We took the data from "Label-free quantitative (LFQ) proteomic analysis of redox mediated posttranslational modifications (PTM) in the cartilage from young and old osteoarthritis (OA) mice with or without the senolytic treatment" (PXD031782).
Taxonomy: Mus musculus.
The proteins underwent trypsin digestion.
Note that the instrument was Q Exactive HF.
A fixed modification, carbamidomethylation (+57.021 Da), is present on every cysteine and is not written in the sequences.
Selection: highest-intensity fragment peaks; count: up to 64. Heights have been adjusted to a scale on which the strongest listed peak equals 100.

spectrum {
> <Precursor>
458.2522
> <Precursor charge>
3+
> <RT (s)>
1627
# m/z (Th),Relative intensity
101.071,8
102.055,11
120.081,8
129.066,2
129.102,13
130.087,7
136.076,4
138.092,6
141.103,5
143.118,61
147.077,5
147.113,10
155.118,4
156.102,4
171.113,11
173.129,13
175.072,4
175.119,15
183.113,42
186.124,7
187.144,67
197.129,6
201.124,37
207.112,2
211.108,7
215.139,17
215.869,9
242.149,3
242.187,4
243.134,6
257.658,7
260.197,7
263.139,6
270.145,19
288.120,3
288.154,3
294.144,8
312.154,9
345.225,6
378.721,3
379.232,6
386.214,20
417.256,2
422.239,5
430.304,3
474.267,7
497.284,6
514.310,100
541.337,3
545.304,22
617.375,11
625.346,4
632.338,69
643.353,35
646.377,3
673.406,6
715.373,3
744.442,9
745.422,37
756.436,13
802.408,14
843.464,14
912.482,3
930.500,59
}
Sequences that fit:
1. EVTISSLEPNRK (confidence 0.99)
Elemental formula: C58H101N17O21
Monoisotopic mass: 1371.7358 Da
Bonds covered: 7 of 11
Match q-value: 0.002
Observed mass: 1371.735 Da
Fragment annotation:
102.055,a1+
129.102,y1-H2O+
130.087,y1-NH3+
147.113,y1+
201.124,a2+
211.108,b2-H2O+
257.658,y4++
270.145,internal ISS-H2O
288.154,internal ISS
312.154,b3-H2O+
378.721,y6++
417.256,y3+
422.239,y7++
497.284,y4-NH3+
514.310,y4+
625.346,y5-H2O+
643.353,y5+
756.436,y6+
843.464,y7+
912.482,y8-H2O+
930.500,y8+